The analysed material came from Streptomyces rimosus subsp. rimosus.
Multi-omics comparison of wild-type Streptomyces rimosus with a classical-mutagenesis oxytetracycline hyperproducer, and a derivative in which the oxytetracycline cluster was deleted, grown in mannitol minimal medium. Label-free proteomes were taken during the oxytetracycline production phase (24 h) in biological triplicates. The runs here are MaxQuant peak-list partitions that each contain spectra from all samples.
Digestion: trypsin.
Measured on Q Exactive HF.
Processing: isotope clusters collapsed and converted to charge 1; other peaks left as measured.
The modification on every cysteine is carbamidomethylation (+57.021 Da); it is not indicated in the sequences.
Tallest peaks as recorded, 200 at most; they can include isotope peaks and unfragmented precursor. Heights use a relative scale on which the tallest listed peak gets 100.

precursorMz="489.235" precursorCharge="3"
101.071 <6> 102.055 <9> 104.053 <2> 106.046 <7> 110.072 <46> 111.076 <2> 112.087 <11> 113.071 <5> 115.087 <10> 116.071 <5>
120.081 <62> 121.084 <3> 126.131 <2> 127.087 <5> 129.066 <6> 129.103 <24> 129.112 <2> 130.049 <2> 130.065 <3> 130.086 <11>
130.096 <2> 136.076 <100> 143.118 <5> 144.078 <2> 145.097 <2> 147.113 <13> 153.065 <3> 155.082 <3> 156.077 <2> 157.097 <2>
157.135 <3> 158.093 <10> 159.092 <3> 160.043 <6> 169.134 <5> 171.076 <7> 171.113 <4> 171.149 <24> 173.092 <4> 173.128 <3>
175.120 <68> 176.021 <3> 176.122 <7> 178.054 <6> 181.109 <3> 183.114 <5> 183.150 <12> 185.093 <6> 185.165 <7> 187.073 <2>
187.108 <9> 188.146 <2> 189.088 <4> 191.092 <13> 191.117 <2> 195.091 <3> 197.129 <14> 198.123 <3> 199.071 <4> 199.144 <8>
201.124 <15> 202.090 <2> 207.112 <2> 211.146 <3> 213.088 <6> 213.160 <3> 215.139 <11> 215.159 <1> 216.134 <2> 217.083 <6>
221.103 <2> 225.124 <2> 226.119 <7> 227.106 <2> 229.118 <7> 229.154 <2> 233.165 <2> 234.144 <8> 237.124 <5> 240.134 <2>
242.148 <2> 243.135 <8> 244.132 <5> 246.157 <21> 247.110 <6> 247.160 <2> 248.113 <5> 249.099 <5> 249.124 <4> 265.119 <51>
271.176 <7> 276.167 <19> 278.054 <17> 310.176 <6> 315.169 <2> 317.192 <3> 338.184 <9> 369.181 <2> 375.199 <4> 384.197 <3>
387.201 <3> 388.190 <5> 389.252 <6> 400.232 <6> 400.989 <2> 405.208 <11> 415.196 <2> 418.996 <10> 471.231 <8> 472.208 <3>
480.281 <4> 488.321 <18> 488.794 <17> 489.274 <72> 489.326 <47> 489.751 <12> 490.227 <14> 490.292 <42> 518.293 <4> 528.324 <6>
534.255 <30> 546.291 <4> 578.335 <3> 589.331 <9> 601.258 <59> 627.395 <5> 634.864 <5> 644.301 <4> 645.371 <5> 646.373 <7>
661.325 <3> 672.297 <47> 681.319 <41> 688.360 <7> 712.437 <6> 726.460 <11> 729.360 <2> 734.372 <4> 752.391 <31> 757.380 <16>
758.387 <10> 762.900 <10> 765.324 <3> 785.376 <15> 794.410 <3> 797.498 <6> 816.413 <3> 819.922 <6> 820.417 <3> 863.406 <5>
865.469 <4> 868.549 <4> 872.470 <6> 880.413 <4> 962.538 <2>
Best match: REEADALFEETR - very high
PTMs: none
Share of listed intensity explained: 26%
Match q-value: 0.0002
From protein: Chromosome partition protein Smc (smc2, A0ABY3YY89)
Taxon: Streptomyces rimosus
Observed mass: 1464.683 Da
Ion assignments: 102.055 = E immonium, 112.087 = R-NH3 immonium, 120.081 = F immonium, 121.084 = F immonium isotope, 129.112 = a1, 158.093 = y1-NH3, 175.120 = y1, 176.122 = y1 isotope, 276.167 = y2, 387.201 = a3, 388.190 = y3-NH3, 405.208 = y3, 415.196 = b3, 534.255 = y4, 601.258 = b5, 644.301 = a6, 672.297 = b6, 681.319 = y5, 785.376 = b7, 794.410 = y6